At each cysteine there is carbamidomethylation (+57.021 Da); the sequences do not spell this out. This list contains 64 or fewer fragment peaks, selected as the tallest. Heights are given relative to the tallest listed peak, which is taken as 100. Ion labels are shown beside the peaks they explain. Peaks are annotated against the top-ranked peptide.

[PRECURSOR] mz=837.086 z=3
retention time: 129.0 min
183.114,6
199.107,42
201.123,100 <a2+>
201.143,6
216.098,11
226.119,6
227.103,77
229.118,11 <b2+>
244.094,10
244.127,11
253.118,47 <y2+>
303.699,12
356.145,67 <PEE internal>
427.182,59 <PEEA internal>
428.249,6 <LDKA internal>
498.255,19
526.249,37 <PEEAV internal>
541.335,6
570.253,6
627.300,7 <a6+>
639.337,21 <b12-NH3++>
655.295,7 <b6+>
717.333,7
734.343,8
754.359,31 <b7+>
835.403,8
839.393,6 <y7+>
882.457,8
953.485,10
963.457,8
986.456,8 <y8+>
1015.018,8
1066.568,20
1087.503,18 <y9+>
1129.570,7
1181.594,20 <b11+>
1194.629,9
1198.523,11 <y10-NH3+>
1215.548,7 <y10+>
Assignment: DLPEEAVLDKAIQTFKDQSQFS
Match probability: 90%
Mods: none
Share of listed intensity explained: 60%
Bond coverage: 9 of 21
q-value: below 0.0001
Order not fixed by the main ion series: D1-L2, P3-A6, L8-A11, K16-Q20, F21-S22

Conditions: The analysed material came from Streptococcus mutans serotype C. Conditions of this sample: material: cytoplasmic membrane; medium: Terleckyj defined medium; genotype: sfp deletion. Protein digestion was performed with trypsin. Mass spectrometer used: Q Exactive HF.